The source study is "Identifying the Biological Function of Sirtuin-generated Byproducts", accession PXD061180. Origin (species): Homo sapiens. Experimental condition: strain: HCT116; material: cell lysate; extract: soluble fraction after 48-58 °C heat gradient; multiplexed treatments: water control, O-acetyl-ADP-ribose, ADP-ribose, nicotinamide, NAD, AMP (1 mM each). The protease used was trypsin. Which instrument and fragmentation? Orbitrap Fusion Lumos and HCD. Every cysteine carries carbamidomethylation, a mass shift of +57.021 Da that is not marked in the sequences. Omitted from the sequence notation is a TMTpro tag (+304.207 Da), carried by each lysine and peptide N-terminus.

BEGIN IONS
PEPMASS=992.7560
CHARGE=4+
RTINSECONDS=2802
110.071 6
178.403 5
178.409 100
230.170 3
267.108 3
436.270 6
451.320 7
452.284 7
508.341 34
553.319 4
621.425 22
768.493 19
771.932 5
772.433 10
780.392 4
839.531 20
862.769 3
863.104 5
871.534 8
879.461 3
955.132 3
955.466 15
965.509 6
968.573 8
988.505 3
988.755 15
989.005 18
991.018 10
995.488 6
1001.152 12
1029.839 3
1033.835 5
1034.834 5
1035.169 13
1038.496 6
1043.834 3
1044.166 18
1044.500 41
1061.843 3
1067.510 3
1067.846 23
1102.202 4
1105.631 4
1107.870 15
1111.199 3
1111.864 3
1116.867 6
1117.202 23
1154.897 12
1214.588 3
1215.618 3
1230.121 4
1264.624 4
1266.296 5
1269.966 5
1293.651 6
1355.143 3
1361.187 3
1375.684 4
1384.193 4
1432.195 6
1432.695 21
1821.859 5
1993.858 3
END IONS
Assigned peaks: 451.32 is y(1), 508.34 is y(2), 621.43 is y(3), 768.49 is y(4), 839.53 is y(5), 968.57 is y(6), 1105.63 is y(7), 553.32 is y(7)++, 871.53 is b(5), 436.27 is b(5)++, 771.93 is b(11)++, 991.02 is b(15)++, 1432.20 is b(22)++, 955.13 is b(22)+++, 1043.83 is b(24)+++, 1067.51 is b(25)+++, 1432.70 is y(22)-NH3++, 988.51 is p-NH3++++, 110.07 is imm(H)
Suggested sequence: VVRPDSELGERPPEDNQSFQYDHEAFLGK (fairly high)
Mods: only the fixed ones
Molecular formula: C163[13C]14H269N43[15N]4O56
Mass error: -1.2 ppm
Matched intensity: 30%
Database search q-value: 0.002
Neutral mass: 3966.995 Da